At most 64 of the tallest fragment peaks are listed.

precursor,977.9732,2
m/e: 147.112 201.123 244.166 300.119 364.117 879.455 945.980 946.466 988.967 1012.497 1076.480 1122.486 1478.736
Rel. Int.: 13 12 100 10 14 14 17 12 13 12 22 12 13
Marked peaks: 147.112 = y1, 244.166 = y2, 879.455 = y7, 1478.736 = y13, 364.117 = b3, 1076.480 = b10, 300.119 = b3-CH4SO
Leading candidate: TM(ox)DIGGDKELPYFDLPK, probability 90%
Modifications: oxidation on M2; Elemental formula: C88H135N19O29S; Monoisotopic mass: 1953.9394 Da; Precursor mass error: -3.9 ppm; Backbone bonds with an ion: 5 of 16; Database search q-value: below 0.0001; Precursor neutral mass: 1953.932 Da; Residues the ladder does not order: T1-D3, G5-L10, P11-L15

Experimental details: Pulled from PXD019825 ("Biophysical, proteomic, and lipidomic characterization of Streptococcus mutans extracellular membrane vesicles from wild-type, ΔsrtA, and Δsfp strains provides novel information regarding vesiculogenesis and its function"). The sample comes from Streptococcus mutans serotype C. Sample details: material: cytoplasmic membrane; medium: Terleckyj defined medium; genotype: srtA deletion. Cleavage enzyme: trypsin. Data acquired on Q Exactive HF.